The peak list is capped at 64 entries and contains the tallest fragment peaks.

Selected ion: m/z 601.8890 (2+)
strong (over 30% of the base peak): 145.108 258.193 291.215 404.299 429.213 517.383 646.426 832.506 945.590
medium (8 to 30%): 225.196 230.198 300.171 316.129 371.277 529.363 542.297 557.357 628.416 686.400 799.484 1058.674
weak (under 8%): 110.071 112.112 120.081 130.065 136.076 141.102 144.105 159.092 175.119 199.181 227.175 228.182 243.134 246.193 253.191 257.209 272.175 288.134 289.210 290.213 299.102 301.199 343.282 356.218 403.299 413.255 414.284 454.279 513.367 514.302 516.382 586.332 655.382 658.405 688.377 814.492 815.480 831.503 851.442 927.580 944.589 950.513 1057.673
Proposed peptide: (itraq4)-IIWELIK(itraq4)
Conf.: 0.50
Close rivals: (itraq4)-LIWEILK(itraq4) (0.50)
I/L variants: identical fragment masses.
Peaks accounted for under the best match: cleaved tag 145.108 | imm(W) 159.092 | internal LI-28 199.181 | internal LI 227.175 | a1 230.198 | internal EL 243.134 | b1 258.193 | internal IW-28 272.175 | internal WE-28 288.134 | y1 291.215 | internal IW 300.171 | internal WE 316.129 | a2 343.282 | internal ELI 356.218 | b2 371.277 | y2 404.299 | internal IWE 429.213 | y3 517.383 | a3 529.363 | internal IWEL 542.297 | b3 557.357 | y4-18 628.416 | y4 646.426 | a4 658.405 | b4 686.400 | b5 799.484 | y5-18 814.492 | y5-17 815.480 | y5 832.506 | y6-18 927.580 | y6 945.590

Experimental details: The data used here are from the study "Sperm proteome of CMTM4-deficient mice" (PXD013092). The material is from Mus musculus. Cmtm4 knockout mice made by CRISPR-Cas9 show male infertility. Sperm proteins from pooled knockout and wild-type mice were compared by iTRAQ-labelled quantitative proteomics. Sample details: material: sperm; itraq mix: Cmtm4 knockout and wild type. The protein sample was treated with trypsin for digestion. Which instrument? Q Exactive.